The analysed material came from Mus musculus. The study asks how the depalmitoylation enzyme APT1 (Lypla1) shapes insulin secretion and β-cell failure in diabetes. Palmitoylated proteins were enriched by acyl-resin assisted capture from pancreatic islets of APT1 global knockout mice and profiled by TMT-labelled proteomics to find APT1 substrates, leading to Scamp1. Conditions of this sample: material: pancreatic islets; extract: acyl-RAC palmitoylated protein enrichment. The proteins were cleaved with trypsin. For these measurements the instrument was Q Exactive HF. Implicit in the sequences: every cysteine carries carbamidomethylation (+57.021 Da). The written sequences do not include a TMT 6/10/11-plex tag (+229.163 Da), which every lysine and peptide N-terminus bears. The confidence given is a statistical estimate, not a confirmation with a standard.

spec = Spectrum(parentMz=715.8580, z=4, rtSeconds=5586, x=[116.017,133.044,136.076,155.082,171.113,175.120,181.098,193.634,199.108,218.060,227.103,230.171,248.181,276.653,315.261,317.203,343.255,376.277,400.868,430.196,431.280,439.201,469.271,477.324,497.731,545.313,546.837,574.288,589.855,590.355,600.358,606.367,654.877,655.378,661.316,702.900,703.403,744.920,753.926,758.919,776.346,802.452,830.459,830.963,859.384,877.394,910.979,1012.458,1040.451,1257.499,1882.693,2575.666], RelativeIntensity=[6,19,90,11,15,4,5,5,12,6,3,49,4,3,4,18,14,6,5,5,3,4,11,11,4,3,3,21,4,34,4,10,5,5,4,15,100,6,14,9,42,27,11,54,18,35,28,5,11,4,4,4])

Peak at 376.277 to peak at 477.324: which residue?
That is a gap of 101.047, so it matches threonine (T) (residue mass 101.048).

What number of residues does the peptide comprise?
A total of 19 residues.

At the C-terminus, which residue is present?
Lysine (K)

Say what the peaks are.
y_1 = 376.277, y_2 = 477.324, y_3 = 606.367, y_5^2 = 546.837, y_6^2 = 590.355, y_7^2 = 654.877, y_8^2 = 703.403, y_8^3 = 469.271, y_9^2 = 753.926, y_10^2 = 802.452, y_11^2 = 830.963, y_12^2 = 910.979, b_1 = 317.203, b_3 = 574.288, b_4 = 661.316, b_5 = 776.346, b_6 = 877.394, b_7 = 1040.451, b_9 = 1257.499, y_9-H2O^2 = 744.920, b_6-H2O = 859.384, a_7 = 1012.458, int. GP = 155.082, int. PT-CO = 171.113, int. PT-H2O = 181.098, int. PT = 199.108, int. CG = 218.060, int. PE = 227.103, immonium C(cam) = 133.044, immonium Y = 136.076, whole tag = 230.171, y_7^2 M+1 = 655.378

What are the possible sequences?
SPCSDTYCGPTPESEKETK
Chance of being right: 99%

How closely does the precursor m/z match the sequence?
Referenced to the computed m/z of 715.8542, the error is +5.4 ppm.

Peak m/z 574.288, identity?
The peak at m/z 574.288 is the ion b_3, which here means the first 3 residues (SPC), charge 1+.

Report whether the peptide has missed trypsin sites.
The count is 1, after K16.

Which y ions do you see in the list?
y1, y2, y3, y5, y6, y7, y8, y9, y10, y11 and y12.